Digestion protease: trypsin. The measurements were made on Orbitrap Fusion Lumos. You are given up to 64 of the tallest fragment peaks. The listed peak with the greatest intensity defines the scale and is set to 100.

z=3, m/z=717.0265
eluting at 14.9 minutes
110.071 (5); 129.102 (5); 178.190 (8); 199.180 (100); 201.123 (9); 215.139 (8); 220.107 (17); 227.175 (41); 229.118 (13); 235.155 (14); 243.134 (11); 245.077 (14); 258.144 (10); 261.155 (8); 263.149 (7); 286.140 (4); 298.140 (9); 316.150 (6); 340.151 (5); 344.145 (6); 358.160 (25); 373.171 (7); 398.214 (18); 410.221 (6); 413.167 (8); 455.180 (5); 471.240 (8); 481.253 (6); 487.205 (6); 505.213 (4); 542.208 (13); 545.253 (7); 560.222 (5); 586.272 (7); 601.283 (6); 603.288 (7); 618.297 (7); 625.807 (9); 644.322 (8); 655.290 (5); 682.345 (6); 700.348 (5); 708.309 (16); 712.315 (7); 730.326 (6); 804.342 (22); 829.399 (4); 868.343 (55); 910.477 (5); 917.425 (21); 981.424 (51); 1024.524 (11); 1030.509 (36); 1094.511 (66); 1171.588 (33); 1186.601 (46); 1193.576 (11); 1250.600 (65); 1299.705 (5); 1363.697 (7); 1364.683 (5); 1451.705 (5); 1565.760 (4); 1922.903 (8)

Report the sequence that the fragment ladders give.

The neutral mass calculated from the precursor m/z 717.0265 and charge 3+ is 2148.058 Da.

y fragments, read from the C-terminus, starting with one water and one proton (19.018):
y2 261.155: +242.137 = perhaps E + L/I, or K + N (order unknown)
y3 398.214: +137.059 = H
y4 545.253: +147.039 = M(+15.99)
y5 708.309: +163.056 = Y
y6 868.343: +160.034 = C(+57.02)
y7 981.424: +113.081 = L/I
y8 1094.511: +113.087 = L/I
y9 1193.576: +99.065 = V
y10 1250.600: +57.024 = G
y11 1363.697: +113.097 = L/I
y13 1565.760: +202.063 = perhaps A + M, or D + S (order unknown)
y(n) 1922.903: +357.143 = an unresolved gap
Difference between MH+ and the last y ion: 226.16 = maybe L/I + L/I

b ions: N-terminus first, starting mass one proton (1.007):
b2 227.175: +226.168 = maybe L/I + L/I
b4 471.240: +244.065 = perhaps D + E (order unknown)

Given the precursor mass, the b ion at 471.240 and the y ion at 1565.760 break bonds that are 113.07 apart: L/I

Together the steps give <226.168><244.065>L<202.063>LGVLLC[Carbamidomethyl]YM[Oxidation]H<242.137>, with each open stretch written as its mass. Each L may be isoleucine.

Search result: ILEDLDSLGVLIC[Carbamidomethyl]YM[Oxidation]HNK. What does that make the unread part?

Gap 226.168 -> IL (226.168)
Gap 244.065 -> ED (244.070)
Gap 202.063 -> DS (202.059)
Gap 242.137 -> NK (242.138)
The peptide's calculated mass is 2148.060 Da.

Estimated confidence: 0.99
Peak labels: 261.155 is y2; 398.214 is y3; 545.253 is y4; 708.309 is y5; 868.343 is y6; 981.424 is y7; 1094.511 is y8; 1193.576 is y9; 1250.600 is y10; 625.807 is y10²⁺; 1363.697 is y11; 682.345 is y11²⁺; 1565.760 is y13; 1922.903 is y16; 227.175 is b2; 471.240 is b4; 129.102 is y1-H2O; 481.253 is y4-CH4SO; 804.342 is y6-CH4SO; 917.425 is y7-CH4SO; 1030.509 is y8-CH4SO; 1186.601 is y10-CH4SO; 199.180 is a2; 201.123 is int. SL; 215.139 is int. LE-CO; 229.118 is int. DL; 243.134 is int. LE; 245.077 is int. ED; 258.144 is int. SLG; 298.140 is int. LDS-H2O; 316.150 is int. LDS; 340.151 is int. LED-H2O; 344.145 is int. DLD; 358.160 is int. LED; 373.171 is int. DSLG; 110.071 is Imm-H